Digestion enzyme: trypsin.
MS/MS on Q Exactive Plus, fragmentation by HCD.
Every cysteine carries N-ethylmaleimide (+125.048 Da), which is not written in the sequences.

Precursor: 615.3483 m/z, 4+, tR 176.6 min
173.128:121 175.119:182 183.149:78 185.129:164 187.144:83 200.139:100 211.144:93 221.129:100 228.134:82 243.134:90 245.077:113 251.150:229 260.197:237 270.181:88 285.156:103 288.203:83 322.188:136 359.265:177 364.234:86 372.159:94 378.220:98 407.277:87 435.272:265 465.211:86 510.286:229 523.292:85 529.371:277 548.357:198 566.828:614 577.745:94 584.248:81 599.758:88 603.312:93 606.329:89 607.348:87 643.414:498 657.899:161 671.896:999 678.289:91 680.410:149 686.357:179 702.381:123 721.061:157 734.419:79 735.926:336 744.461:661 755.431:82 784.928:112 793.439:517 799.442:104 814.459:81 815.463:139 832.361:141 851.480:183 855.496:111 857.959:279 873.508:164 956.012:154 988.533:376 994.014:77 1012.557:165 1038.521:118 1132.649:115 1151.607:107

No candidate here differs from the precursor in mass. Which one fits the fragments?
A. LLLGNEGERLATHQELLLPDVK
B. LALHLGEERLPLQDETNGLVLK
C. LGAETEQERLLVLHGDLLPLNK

B (LALHLGEERLPLQDETNGLVLK). Ion matches (b and y): 0 for A, 23 for B and 0 for C.

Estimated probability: 99%
Marked peaks: 183.149 is internal LP-CO; 185.129 is b2; 211.144 is internal LP; 245.077 is internal DE; 251.150 is internal LH; 260.197 is y2; 270.181 is internal GLV; 285.156 is internal NGL; 322.188 is internal ALH; 359.265 is y3; 364.234 is internal LHL; 378.220 is b10^3+; 407.277 is a4; 435.272 is b4; 510.286 is b9^2+; 529.371 is y5; 548.357 is b5; 566.828 is b10^2+; 643.414 is y6; 671.896 is b12^2+; 721.061 is y19^3+; 734.419 is b7; 735.926 is b13^2+; 744.461 is y7; 784.928 is b14-NH3^2+; 793.439 is b14^2+; 855.496 is y8-H2O; 857.959 is b15^2+; 873.508 is y8; 956.012 is y17^2+; 988.533 is y9; 994.014 is b18^2+; 1012.557 is y18^2+; 1132.649 is b10